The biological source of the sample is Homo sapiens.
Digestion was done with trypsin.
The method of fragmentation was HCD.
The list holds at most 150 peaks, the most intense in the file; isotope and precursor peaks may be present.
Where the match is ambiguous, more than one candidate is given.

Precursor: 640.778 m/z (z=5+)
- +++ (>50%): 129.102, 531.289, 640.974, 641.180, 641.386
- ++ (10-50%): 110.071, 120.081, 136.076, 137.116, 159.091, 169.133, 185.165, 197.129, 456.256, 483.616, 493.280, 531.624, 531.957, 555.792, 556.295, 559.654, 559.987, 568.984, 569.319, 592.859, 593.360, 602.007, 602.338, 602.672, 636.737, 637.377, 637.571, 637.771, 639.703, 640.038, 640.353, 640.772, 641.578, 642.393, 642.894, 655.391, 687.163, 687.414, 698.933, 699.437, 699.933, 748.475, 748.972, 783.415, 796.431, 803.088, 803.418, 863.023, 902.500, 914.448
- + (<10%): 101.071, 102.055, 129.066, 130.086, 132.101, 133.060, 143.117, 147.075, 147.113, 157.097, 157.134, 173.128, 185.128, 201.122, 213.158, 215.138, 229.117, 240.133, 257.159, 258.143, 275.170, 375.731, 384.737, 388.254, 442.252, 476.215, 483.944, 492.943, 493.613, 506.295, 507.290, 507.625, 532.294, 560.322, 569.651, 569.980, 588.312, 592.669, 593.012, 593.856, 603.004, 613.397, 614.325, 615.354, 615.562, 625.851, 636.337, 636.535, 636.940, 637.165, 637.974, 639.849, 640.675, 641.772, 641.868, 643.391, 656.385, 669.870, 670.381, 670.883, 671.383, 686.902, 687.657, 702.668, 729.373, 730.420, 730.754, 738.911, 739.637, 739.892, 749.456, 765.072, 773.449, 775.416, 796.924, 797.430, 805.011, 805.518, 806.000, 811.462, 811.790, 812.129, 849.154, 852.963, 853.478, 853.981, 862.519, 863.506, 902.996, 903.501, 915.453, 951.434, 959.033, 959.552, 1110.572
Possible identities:
1) ALRDAKLDKSQIHDIVLVGGSTRIPKIQK | firm, 99%
Chemical formula: C141H247N43O41
Calculated mass: 3198.8565 Da
Intensity explained: 60%
Cleavages seen: 17 of 28
Protein: Heat shock cognate 71 kDa protein (HSPA8, P11142)
Location: 320-348
Neutral mass: 3198.854 Da
Residues whose order the peaks leave open: A1-L2, R3-D4, A5-K6, S10-I12, G19-I24, P25-K26
Fragment annotation: 640.97 [prec⁵⁺+i]; 641.18 [prec⁵⁺+2i]; 531.29 [b14³⁺]; 641.39 [prec⁵⁺+3i]; 129.10 [y1-H2O]; 531.62 [b14³⁺+i]; 640.77 [prec⁵⁺]; 568.98 [b15³⁺]; 569.32 [b15³⁺+i]; 698.93 [y13²⁺]; 602.01 [b16³⁺]; 602.34 [b16³⁺+i]; 592.86 [y11²⁺]; 531.96 [b14³⁺+2i]; 699.44 [y13²⁺+i]; 456.26 [b4]; 748.97 [y14²⁺+i]; 748.48 [y14²⁺]; 110.07 [immonium H]; 493.28 [b13³⁺+i]; 593.36 [y11²⁺+i]; 637.38 [prec-NH3⁵⁺]; 655.39 [b6]; 602.67 [b16³⁺+2i]; 699.93 [y13²⁺+2i]; 902.50 [b16²⁺]; 185.17 [int IV-CO]; 796.43 [b14²⁺]; 863.02 [y16²⁺+i]; 805.01 [y15²⁺]; 569.65 [b15³⁺+2i]; 532.29 [b14³⁺+3i]; 805.52 [y15²⁺+i]; 862.52 [y16²⁺]; 492.94 [b13³⁺]; 442.25 [b8²⁺]; 157.13 [a2]; 147.11 [y1]; 185.13 [b2]; 811.46 [y22³⁺]; 852.96 [b15²⁺]; 257.16 [y2-H2O]; 903.00 [b16²⁺+i]; 201.12 [int LD-CO]; 258.14 [y2-NH3]; 375.73 [b7-H2O²⁺]; 670.38 [b12²⁺]; 730.42 [y20³⁺]; 213.16 [int IV]; 849.15 [y23³⁺]; 384.74 [b7²⁺]; 637.17 [prec-H2O⁵⁺]; 569.98 [b15³⁺+3i]; 101.07 [immonium Q]; 506.30 [b9²⁺]; 671.38 [b12²⁺+2i]; 275.17 [y2]; 903.50 [b16²⁺+2i]; 613.40 [y5]; 730.75 [y20³⁺+i]; 157.10 [int VG]; 738.91 [b13²⁺]; 959.03 [b17²⁺]; 812.13 [y22³⁺+2i]; 670.88 [b12²⁺+i]; 493.61 [b13³⁺+2i]; 603.00 [b16³⁺+3i]; 811.79 [y22³⁺+i]; 130.09 [y1-NH3]; 388.25 [y3]; 229.12 [int LD]